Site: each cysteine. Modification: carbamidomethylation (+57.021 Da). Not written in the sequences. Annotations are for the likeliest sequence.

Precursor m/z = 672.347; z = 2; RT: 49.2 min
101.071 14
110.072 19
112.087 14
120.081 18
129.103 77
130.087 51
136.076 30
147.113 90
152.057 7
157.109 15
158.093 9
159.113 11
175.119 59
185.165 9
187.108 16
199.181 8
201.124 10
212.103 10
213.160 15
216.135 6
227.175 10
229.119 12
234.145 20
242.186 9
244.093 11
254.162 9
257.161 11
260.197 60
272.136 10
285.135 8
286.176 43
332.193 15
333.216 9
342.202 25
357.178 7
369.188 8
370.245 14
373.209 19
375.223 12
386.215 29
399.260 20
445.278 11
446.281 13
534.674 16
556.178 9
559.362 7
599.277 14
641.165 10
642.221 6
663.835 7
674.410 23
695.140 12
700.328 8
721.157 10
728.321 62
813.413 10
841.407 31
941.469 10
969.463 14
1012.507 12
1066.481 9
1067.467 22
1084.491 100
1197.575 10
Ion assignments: 147.113 = y1 +K, 260.197 = y2 +L, 375.223 = y3 +D, 373.209 = y6²⁺ +ELQ, 254.162 = b2 +RP, 599.277 = b5 +SEE, 728.321 = b6 +E, 841.407 = b7 +L, 969.463 = b8 +Q, 1084.491 = b9 +D, 1197.575 = b10 +L, 129.103 = y1-H2O, 130.087 = y1-NH3, 242.186 = y2-H2O, 1066.481 = b9-H2O, 1067.467 = b9-NH3, 700.328 = a6, 813.413 = a7, 941.469 = a8, 663.835 = p-NH3²⁺, 357.178 = internal LQD, 101.071 = immonium Q, 112.087 = immonium R-NH3
Candidate: RPSEEELQDLK [0.99]
Modified residues: none
Share of listed intensity explained: 52%
Backbone bonds with an ion: 7 of 10
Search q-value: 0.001
Order not fixed by the main ion series: R1-P2, S3-E5

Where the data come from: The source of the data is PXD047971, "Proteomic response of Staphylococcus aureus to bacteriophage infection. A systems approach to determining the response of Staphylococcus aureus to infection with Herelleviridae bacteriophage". Sample organism: Staphylococcus aureus. The sample: strain: SA191REV (sequence type 239); material: cells; medium: LB. The peptides come from proteins digested with trypsin. Tandem mass spectra were obtained on Q Exactive HF.